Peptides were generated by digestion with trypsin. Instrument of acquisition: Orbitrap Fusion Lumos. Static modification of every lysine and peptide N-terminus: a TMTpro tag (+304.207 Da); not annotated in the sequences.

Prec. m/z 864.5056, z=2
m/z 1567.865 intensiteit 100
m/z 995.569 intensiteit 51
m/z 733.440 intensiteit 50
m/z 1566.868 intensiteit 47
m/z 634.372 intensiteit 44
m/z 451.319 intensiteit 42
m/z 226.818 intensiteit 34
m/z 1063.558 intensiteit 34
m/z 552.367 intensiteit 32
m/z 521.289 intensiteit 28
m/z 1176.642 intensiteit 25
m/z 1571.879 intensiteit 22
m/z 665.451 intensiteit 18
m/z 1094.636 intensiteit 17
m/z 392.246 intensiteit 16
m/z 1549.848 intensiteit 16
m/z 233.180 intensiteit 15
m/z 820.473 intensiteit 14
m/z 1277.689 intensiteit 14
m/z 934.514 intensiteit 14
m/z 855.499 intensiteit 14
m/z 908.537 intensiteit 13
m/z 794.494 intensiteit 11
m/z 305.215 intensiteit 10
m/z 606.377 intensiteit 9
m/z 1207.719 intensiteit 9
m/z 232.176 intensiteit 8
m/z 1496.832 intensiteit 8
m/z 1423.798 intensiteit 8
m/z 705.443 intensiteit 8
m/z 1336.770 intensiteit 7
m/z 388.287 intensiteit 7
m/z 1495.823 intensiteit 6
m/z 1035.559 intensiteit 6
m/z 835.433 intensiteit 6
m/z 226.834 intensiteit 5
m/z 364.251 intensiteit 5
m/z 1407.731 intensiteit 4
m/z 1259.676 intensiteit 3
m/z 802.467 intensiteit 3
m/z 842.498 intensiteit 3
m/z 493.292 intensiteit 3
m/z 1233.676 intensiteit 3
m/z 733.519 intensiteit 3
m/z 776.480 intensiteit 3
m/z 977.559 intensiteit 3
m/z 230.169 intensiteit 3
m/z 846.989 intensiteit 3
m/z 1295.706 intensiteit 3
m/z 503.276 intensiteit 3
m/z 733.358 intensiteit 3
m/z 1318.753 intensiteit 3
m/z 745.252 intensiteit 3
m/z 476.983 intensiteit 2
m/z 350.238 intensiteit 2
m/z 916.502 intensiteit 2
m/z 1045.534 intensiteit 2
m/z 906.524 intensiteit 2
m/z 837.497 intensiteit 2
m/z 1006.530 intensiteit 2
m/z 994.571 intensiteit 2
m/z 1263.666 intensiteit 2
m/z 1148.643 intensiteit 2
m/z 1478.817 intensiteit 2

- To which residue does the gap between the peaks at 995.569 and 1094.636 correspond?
  Between the peaks lies a gap of 99.067, matching valine (V), for which the residue mass is 99.068.

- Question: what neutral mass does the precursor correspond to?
  In daltons, 1726.997, from (m/z − 1.00728) × 2.

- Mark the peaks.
  305.215 → whole tag
364.251 → a(1)
392.246 → b(1)
451.319 → y(1)
493.292 → a(2)
503.276 → b(2)-18
521.289 → b(2)
552.367 → y(2)
606.377 → a(3)
634.372 → b(3)
665.451 → y(3)
705.443 → a(4)
733.440 → b(4)
776.480 → y(4)-18
794.494 → y(4)
802.467 → b(5)-18
820.473 → b(5)
855.499 → precursor-18(2+)
906.524 → a(6)
908.537 → y(5)
916.502 → b(6)-18
934.514 → b(6)
977.559 → y(6)-18
995.569 → y(6)
1035.559 → a(7)
1063.558 → b(7)
1094.636 → y(7)
1148.643 → a(8)
1176.642 → b(8)
1207.719 → y(8)
1259.676 → b(9)-18
1277.689 → b(9)
1318.753 → y(9)-18
1336.770 → y(9)

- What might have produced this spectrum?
  SELVSNELTK
Confidence: 0.99

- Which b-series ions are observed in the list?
  b1, b2, b3, b4, b5, b6, b7, b8 and b9.

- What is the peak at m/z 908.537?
  That's y(5) at m/z 908.537, in other words the last 5 residues (NELTK), charge 1+.

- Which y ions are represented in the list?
  y1, y2, y3, y4, y5, y6, y7, y8 and y9.

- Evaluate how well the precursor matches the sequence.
  Against the calculated m/z of 864.5054, the error is +0.3 ppm.